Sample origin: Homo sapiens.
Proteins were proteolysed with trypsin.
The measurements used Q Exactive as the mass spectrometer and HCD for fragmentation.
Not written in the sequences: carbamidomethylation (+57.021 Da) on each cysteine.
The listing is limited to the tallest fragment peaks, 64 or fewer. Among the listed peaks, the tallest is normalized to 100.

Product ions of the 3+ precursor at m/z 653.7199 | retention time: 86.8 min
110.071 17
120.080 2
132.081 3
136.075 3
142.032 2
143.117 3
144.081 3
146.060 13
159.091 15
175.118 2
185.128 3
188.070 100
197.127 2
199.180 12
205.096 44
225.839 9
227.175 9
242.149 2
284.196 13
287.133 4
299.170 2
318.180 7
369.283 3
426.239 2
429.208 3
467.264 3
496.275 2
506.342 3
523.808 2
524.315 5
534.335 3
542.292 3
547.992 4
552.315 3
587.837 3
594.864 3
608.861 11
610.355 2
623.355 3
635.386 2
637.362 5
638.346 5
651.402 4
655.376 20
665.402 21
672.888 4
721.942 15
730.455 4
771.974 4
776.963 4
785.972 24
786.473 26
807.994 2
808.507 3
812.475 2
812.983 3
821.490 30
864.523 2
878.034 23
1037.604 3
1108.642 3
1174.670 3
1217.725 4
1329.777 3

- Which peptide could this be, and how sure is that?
  LLGIHTQTRPVIIQALW [0.99]

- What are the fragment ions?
  imm(H) 110.071, imm(W) 159.091, internal AL 185.128, internal PV 197.127, a2 199.180, y1 205.096, b2 227.175, internal IQ 242.149, b3 284.196, y2 318.180, a5 506.342, b5 534.335, b11^2 608.861, b6 635.386, b12^2 665.402, b13^2 721.942, b14-H2O^2 776.963, b14^2 785.972, b14^2 13C 786.473, b15-NH3^2 812.983, b15^2 821.490, b16^2 878.034

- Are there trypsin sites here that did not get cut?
  No missed cleavages.

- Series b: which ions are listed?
  b2, b3, b5, b6, b11, b12, b13, b14, b15 and b16.

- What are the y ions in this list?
  y1 and y2.

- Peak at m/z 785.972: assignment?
  m/z 785.972 is b14^2: the first 14 residues (LLGIHTQTRPVIIQ), charge 2+.